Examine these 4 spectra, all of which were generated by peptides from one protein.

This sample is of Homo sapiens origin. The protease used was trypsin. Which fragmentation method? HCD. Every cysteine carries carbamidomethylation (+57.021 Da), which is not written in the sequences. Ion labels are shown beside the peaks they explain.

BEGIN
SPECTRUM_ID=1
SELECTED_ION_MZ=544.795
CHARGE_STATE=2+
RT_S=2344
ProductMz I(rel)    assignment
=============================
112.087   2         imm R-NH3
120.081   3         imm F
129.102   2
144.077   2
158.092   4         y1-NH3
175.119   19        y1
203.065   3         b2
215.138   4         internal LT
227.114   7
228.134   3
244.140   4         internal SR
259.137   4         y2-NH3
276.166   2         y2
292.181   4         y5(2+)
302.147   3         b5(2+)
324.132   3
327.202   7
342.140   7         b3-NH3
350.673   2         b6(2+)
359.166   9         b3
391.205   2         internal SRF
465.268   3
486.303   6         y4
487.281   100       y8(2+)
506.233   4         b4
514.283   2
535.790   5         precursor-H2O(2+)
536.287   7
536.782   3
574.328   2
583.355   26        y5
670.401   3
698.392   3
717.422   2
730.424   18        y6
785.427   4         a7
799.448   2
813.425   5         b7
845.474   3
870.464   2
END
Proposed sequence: DSRFPPLTR
Certainty: 0.99

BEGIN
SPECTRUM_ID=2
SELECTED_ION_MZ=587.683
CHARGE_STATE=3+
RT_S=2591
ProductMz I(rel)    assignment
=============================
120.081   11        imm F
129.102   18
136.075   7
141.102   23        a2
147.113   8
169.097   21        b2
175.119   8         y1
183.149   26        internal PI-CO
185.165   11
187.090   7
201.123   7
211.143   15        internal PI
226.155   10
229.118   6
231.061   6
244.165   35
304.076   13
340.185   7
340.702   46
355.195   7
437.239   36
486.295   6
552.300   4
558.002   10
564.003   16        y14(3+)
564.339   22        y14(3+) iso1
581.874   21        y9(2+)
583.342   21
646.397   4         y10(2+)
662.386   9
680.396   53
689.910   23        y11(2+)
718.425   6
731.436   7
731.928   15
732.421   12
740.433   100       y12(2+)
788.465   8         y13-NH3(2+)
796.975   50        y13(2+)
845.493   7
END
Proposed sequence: APITSEFRKTIKLTR
Certainty: 0.99

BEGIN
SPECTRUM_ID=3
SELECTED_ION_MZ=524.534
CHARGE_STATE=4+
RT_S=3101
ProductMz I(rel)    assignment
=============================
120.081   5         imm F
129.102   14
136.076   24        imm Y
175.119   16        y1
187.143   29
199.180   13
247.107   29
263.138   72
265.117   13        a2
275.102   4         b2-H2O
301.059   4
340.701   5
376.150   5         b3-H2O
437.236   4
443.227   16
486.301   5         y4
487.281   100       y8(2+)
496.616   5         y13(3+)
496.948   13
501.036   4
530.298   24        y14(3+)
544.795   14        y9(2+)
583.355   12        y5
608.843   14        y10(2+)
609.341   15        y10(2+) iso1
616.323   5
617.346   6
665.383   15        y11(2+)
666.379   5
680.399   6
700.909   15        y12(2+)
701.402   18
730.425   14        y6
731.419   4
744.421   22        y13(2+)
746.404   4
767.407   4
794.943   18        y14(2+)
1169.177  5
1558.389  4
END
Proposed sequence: EYTLTSALKDSRFPPLTR
Certainty: 0.99

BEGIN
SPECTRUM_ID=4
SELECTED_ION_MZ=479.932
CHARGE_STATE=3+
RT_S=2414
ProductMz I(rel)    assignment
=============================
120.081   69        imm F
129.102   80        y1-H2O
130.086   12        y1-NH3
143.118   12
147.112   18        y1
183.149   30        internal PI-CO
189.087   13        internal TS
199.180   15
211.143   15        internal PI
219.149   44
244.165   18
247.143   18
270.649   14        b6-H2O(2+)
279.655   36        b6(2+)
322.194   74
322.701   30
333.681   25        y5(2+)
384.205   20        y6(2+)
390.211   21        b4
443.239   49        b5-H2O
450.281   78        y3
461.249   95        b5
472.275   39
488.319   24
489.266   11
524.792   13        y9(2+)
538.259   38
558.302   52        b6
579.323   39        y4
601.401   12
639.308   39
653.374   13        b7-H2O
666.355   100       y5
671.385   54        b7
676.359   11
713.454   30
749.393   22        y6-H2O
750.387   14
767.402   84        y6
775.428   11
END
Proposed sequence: GGFKAPITSEFRK
Certainty: 0.99

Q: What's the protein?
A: AMMECR1-like protein (AMMECR1L, Q6DCA0).

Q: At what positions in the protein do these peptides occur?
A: EYTLTSALKDSRFPPLTR (168-185), DSRFPPLTR (177-185), GGFKAPITSEFRK (256-268), APITSEFRKTIKLTR (260-274).

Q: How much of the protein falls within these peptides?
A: Together they cover 37 out of 310 residues (12%).